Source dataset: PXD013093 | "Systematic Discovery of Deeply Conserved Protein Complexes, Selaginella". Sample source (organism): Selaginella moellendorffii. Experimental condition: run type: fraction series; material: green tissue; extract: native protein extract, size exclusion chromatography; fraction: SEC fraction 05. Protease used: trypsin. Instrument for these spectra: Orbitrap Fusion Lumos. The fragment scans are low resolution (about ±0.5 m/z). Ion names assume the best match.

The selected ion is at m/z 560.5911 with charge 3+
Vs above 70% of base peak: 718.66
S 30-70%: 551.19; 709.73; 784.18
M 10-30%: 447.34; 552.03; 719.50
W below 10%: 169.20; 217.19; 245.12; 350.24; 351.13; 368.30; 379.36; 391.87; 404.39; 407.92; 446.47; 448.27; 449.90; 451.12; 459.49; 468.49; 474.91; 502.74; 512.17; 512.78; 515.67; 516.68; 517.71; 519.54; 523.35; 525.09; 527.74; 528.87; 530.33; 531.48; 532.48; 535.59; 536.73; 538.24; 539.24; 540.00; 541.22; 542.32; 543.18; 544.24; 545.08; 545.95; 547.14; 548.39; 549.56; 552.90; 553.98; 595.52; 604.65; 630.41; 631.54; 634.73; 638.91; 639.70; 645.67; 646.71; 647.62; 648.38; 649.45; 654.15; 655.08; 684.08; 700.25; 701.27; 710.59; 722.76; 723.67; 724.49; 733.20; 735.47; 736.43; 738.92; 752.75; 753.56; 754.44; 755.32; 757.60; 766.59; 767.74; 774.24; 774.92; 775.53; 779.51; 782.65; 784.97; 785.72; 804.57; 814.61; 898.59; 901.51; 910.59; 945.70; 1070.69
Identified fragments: y4 at 404.39, y5 at 519.54, y6 at 648.38, y7 at 735.47, y8 at 898.59, y11^2+ at 604.65, y12^2+ at 654.15, y13^2+ at 718.66, y14^2+ at 784.18, b2 at 245.12, b11^2+ at 638.91, a2 at 217.19, y6 isotope at 649.45, y7 isotope at 736.43
Proposed sequence: LMEVHGDYSEDTGVK [99%]
Mass error: +0.4 ppm
Backbone bonds with an ion: 9 of 14
Protein: Small ribosomal subunit protein eS1 (SELMODRAFT_160008, D8SVC4)
Species: Selaginella moellendorffii
Order taken from the database: H5-D7, T12-K15